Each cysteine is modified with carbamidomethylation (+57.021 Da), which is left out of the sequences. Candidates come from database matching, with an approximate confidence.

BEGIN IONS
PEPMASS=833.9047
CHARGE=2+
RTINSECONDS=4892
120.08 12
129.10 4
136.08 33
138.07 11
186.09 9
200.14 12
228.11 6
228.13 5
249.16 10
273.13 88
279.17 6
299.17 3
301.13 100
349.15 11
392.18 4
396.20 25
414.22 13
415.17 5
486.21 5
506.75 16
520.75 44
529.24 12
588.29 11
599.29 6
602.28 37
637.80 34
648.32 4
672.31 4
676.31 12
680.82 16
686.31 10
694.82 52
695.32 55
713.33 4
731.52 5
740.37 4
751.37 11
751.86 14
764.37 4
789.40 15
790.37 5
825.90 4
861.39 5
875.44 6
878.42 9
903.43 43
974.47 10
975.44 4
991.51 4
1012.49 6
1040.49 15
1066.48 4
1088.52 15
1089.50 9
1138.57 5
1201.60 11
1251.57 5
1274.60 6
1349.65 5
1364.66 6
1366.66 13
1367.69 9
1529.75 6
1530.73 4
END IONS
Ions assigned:
301.13: b2
273.13: a2
695.32: b11++ 13C
694.82: b11++
520.75: b8++
903.43: b7
602.28: b9++
637.80: b10++
136.08: imm(Y)
396.20: b3-H2O
1040.49: b8
789.40: b6
751.86: b12++ 13C
1366.66: y11
414.22: b3
200.14: internal-IN-CO
120.08: imm(F)
529.24: b4
676.31: b5
349.15: internal-YAN
751.37: b12++
974.47: y8-NH3
686.31: b11-NH3++
878.42: y7
186.09: internal-AN
1529.75: y12
1274.60: b10
279.17: y2
1012.49: a8
875.44: a7
861.39: y7-NH3
1349.65: y11-NH3
228.13: internal-IN
1138.57: y9
415.17: internal-NHY
991.51: y8
764.37: y6
648.32: a5
392.18: internal-YLD
299.17: internal-ANL
Match: HYLDFINHYANLF
Match confidence: 99%
Molecular formula: C81H107N19O20 | Matched intensity: 81% | Specificity: one end was not made by the enzyme | Residues whose order the peaks leave open: none

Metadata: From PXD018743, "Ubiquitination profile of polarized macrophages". The sample is from Mus musculus. The protein sample was treated with trypsin for digestion. Mass spectrometer Q Exactive, fragmentation HCD.